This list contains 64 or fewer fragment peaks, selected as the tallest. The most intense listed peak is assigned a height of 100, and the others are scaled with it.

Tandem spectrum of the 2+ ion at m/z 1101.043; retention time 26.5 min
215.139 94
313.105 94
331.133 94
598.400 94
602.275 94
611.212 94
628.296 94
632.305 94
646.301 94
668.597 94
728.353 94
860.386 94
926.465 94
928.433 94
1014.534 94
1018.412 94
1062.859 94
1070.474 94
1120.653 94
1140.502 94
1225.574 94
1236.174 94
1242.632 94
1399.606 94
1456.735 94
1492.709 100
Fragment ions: 598.400 [y6]; 1242.632 [y12]; 1456.735 [y14 +DV]; 331.133 [b4]; 646.301 [b7 +TTL]; 860.386 [b9 +VD]; 628.296 [b7-H2O]
Shortlist:
* GADSTTLVDVGDDEVEPLAVAK, probability 0.60

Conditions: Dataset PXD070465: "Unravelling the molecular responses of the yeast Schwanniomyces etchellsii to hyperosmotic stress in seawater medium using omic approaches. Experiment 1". Proteolytic enzyme: trypsin. Analysis was carried out on TripleTOF 6600+.